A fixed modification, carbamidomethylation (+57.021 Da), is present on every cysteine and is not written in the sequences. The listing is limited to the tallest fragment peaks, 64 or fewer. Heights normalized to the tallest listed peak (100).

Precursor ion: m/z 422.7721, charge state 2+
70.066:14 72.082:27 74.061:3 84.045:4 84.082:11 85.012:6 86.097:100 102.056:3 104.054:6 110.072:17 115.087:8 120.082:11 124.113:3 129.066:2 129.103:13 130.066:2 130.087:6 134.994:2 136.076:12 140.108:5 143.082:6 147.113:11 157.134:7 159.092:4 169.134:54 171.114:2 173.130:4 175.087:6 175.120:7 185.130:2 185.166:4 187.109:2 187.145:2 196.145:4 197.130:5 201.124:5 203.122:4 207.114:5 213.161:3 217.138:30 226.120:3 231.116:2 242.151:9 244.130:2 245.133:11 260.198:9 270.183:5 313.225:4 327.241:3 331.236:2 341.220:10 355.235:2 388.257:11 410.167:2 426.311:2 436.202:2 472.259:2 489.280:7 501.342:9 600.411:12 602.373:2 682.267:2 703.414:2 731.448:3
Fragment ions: 147.113 -> y1+ +K, 260.198 -> y2+ +I, 331.236 -> y3+ +A, 388.257 -> y4+ +G, 501.342 -> y5+ +L, 600.411 -> y6+ +V, 731.448 -> y7+ +M, 245.133 -> b2+ +LM, 129.103 -> y1-H2O+, 130.087 -> y1-NH3+, 313.225 -> y3-H2O+, 217.138 -> a2+, 129.066 -> internal-GA, 157.134 -> internal-AI-CO, 171.114 -> internal-LG, 185.130 -> internal-AI, 185.166 -> internal-VL-CO, 203.122 -> internal-MV-CO, 213.161 -> internal-VL, 231.116 -> internal-MV, 242.151 -> internal-LGA, 270.183 -> internal-VLG, 341.220 -> internal-VLGA, 355.235 -> internal-LGAI, 72.082 -> Imm-V, 84.082 -> Imm-K-NH3, 86.097 -> Imm-L/I, 104.054 -> Imm-M
Putative peptide: LMVLGAIK
Reliability: secure, 99%
Mods: none
Chemical formula: C39H73N9O9S
Protein: Carbon monoxide dehydrogenase accessory protein CooC (cooC, A0A2C9CE12)
Taxon: Kuenenia stuttgartiensis
Measured neutral mass: 843.530 Da
Stretches of unproven order: none

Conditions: Organisms in this study: Candidatus Kuenenia stuttgartensis and Candidatus Brocadia sapporoensis. Conditions of this sample: material: enrichment culture biomass. Protease: trypsin. Acquisition: HCD on Q Exactive.